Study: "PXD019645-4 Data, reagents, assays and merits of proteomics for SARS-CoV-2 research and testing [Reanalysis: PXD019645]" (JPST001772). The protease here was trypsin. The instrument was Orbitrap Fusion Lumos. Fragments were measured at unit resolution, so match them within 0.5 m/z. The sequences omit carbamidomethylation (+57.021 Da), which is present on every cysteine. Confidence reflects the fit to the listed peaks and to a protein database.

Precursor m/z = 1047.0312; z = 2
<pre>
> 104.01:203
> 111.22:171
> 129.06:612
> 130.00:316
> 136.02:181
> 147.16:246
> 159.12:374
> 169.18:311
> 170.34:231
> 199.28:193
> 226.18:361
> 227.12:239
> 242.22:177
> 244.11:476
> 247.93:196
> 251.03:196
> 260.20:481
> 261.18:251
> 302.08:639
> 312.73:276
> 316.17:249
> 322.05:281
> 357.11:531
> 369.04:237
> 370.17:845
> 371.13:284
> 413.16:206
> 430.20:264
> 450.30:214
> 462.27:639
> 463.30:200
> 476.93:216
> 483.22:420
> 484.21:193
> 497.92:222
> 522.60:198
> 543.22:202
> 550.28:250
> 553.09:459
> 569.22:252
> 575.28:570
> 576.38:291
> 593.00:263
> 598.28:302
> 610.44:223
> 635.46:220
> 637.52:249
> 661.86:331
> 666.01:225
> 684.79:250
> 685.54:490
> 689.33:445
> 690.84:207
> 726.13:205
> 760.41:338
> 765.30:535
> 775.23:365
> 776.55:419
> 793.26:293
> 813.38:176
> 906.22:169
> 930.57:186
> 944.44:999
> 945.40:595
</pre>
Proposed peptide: KDWYSILGADPSANISDLK (confident)
Backbone bonds with an ion: 10 of 18 | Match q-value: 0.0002 | Order not fixed by the main ion series: K1-D2, Y4-I6, L7-D10, P11-S12, S16-D17
Fragment assignments: 129.06 is y1-H2O; 136.02 is Imm-Y; 147.16 is y1; 159.12 is Imm-W; 226.18 is b2-H2O; 242.22 is y2-H2O; 244.11 is b2; 260.20 is y2; 413.16 is b3-NH3; 430.20 is b3; 462.27 is y4; 463.30 is y4+i; 575.28 is y5; 576.38 is y5+i; 689.33 is y6; 760.41 is y7; 793.26 is b6; 944.44 is y9; 945.40 is y9+i